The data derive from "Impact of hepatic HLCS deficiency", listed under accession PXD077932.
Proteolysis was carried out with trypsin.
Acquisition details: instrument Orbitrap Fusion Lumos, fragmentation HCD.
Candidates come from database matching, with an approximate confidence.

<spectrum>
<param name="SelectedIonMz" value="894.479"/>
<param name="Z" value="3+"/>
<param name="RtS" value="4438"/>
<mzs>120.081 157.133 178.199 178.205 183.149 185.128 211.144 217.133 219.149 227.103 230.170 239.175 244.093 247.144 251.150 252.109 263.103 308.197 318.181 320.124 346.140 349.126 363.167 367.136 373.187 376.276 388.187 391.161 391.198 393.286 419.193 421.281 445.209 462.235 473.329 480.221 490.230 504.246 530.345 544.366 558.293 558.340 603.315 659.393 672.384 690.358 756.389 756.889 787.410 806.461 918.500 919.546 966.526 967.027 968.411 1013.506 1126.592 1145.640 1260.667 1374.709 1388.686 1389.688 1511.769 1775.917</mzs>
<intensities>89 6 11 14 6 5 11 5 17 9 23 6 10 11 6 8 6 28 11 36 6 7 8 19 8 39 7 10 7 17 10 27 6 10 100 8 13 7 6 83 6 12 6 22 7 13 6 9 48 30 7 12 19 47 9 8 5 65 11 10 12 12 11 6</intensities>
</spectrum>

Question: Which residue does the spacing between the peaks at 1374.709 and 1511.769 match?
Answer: The spacing of 137.060 matches histidine (H), whose residue mass is 137.059.

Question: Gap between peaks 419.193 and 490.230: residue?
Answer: The separation is 71.037, consistent with alanine (A) at residue mass 71.037.

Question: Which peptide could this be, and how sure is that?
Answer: {"GDFVALFPPLIHNDPEIFDAPK(tmt)": "99%"}

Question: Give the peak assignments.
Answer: imm F (120.08), internal AL-CO (157.13), internal PL-CO (183.15), internal AL (185.13), internal PL (211.14), internal FV-CO (219.15), internal PE (227.10), cleaved tag (230.17), internal FV (247.14), internal IH (251.15), internal HN (252.11), internal DF (263.10), internal PPL (308.20), internal FVA (318.18), b3+ (320.12), internal HND (367.14), y1+ (376.28), a4+ (391.20), b4+ (419.19), internal PPLI (421.28), a5+ (462.24), y2+ (473.33), internal IHND (480.22), b5+ (490.23), y3+ (544.37), internal PPLIH (558.34), b6+ (603.32), y4+ (659.39), internal PPLIHN (672.38), internal PLIHND (690.36), y11++ (756.39), y11++ iso1 (756.89), y5+ (806.46), y6+ (919.55), y15++ (966.53), y8+ (1145.64), y9+ (1260.67), y10+ (1374.71), y11+ (1511.77)

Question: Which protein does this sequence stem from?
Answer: Cytochrome P450 7B1 (Cyp7b1, Q60991), residues 388 to 409.

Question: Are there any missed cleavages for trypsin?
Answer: It has none.